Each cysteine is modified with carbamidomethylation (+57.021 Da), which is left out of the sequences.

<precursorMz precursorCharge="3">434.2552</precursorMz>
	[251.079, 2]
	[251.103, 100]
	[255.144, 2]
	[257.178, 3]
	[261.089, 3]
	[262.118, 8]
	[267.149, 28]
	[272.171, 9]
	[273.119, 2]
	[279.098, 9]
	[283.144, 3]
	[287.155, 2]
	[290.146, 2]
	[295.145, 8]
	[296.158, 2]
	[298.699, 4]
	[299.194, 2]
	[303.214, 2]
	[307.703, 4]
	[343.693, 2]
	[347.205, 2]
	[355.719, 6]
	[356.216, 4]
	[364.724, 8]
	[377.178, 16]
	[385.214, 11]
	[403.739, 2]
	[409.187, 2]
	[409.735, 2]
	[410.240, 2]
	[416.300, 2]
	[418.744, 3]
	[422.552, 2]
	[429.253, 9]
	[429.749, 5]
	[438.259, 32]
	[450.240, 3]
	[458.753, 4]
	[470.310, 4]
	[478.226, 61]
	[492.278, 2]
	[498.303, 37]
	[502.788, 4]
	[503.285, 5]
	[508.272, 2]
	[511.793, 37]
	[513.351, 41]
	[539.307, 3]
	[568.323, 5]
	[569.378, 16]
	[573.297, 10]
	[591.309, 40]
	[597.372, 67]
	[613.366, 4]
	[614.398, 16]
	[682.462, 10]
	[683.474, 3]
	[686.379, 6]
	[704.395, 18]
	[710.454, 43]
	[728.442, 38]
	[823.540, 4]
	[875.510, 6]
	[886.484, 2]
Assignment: RVELVLLTSDR - highly likely, 90%
Modified residues: none
Molecular formula: C56H101N17O18
Calculated mass: 1299.7510 Da
Mass error: -5.6 ppm
Bonds covered: 6 of 10
Protein match: ATP synthase gamma chain (atpG, Q1CX34)
Measured neutral mass: 1299.744 Da
Residues whose order the peaks leave open: R1-L4, D10-R11
Marked peaks:
273.119  y(2)-NH3
287.155  y(5)-H2O++
290.146  y(2)
296.158  y(5)++
343.693  y(6)-H2O++
377.178  y(3)
470.310  a(4)
478.226  y(4)
498.303  b(4)
569.378  a(5)
573.297  y(5)-H2O
591.309  y(5)
597.372  b(5)
682.462  a(6)
686.379  y(6)-H2O
704.395  y(6)
710.454  b(6)
823.540  b(7)
Probably co-isolated: DYFFNTPLKR (3+, m/z 434.23): b(2) 279.098, y(2) 303.214, y(3) 416.300, y(4) 513.351, y(5) 614.398, y(6) 728.442, y(7) 875.510

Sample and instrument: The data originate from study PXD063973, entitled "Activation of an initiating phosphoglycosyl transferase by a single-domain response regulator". Source species: Myxococcus xanthus DK 1622. Sample conditions: strain: DK1622 background; material: cells. Proteolysis was carried out with trypsin. Data were collected with HCD fragmentation on Orbitrap Exploris 480.